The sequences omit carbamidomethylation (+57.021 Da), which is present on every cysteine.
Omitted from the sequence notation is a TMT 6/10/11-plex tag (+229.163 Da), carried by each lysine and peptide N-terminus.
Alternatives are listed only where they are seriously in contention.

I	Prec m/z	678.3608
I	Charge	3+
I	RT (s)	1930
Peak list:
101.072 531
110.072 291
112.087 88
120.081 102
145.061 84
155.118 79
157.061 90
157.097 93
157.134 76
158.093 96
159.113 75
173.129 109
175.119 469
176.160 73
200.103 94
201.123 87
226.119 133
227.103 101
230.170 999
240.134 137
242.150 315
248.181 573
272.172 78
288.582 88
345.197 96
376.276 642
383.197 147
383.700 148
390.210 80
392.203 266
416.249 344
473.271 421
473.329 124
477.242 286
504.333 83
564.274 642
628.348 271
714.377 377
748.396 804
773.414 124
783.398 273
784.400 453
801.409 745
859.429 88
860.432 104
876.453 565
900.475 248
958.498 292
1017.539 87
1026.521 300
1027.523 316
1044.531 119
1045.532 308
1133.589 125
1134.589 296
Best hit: WGPGSSVGSLQALSSSQR
How sure: very strong, 99%
Mods: only the fixed ones
Elemental formula: C84[13C]4H142N25[15N]O29
Calculated mass: 2032.0541 Da
Precursor mass error: +3.2 ppm
Share of listed intensity explained: 63%
Backbone bonds with an ion: 12 of 17
Fragment assignments:
cleaved tag: 230.170
y7: 748.396
b6: 801.409
y5: 564.274
y8: 876.453
Imm-Q: 101.072
y1: 175.119
b2: 473.271
b5: 714.377
b1: 416.249
b9-H2O M+1: 1027.523
LQ internal: 242.150
b9-H2O: 1026.521
y4: 477.242
b6-H2O: 783.398
b7: 900.475
y11: 1133.589
a6: 773.414
b9: 1044.531
SL-CO internal: 173.129
y1-NH3: 158.093
QA internal: 200.103
VG internal: 157.097
y8-NH3: 859.429
Imm-R-NH3: 112.087
SL internal: 201.123
GS internal: 145.061
y3: 390.210

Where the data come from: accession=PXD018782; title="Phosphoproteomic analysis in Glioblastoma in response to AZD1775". Origin (species): Homo sapiens. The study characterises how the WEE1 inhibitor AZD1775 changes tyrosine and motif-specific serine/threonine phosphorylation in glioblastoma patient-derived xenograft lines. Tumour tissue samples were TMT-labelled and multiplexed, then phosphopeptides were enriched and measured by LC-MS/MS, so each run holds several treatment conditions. Digestion enzyme: trypsin. Which fragmentation method? HCD.